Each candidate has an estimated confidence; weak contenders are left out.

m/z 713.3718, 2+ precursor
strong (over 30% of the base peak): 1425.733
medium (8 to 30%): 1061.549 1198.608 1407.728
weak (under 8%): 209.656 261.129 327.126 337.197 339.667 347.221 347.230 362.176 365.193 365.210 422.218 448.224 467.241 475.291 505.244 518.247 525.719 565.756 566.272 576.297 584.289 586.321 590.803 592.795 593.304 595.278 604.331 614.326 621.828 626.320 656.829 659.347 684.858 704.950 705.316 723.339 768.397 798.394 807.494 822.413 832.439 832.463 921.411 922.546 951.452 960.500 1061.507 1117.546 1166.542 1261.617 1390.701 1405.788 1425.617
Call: GGLHTQEVEQSLK (secure, 99%)
Modified residues: none; Elemental formula: C60H100N18O22; Monoisotopic mass: 1424.7260 Da; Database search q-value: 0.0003; Source protein: Supervillin (Svil, Q8K4L3); Protein positions: 1114-1126; Protein's organism: Mus musculus; Cleavage: one end was not made by the enzyme; Stretches of unproven order: G2-L3, L12-K13
Labelled peaks: 347.230 (y3), 475.291 (y4), 604.331 (y5), 832.439 (y7), 960.500 (y8), 1061.549 (y9), 1198.608 (y10), 684.858 (y12++), 365.193 (b4), 723.339 (b7), 362.176 (b7++), 822.413 (b8), 951.452 (b9), 1166.542 (b11), 586.321 (y5-H2O), 590.803 (y10-H2O++), 448.224 (b5-H2O), 576.297 (b6-H2O), 1061.507 (b10-H2O), 1261.617 (b12-H2O), 337.197 (a4), 1425.733 (prec)

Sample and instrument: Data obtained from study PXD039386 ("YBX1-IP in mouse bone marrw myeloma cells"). Species: Mus musculus. Sample details: material: bone marrow myeloma cells; treatment: immunoprecipitation with anti-YBX1 antibody; extract: YBX1 immunoprecipitate, in-gel trypsin digest. Enzymatic digestion was performed using trypsin. The instrument in this experiment was Q Exactive HF; ions were fragmented by CID.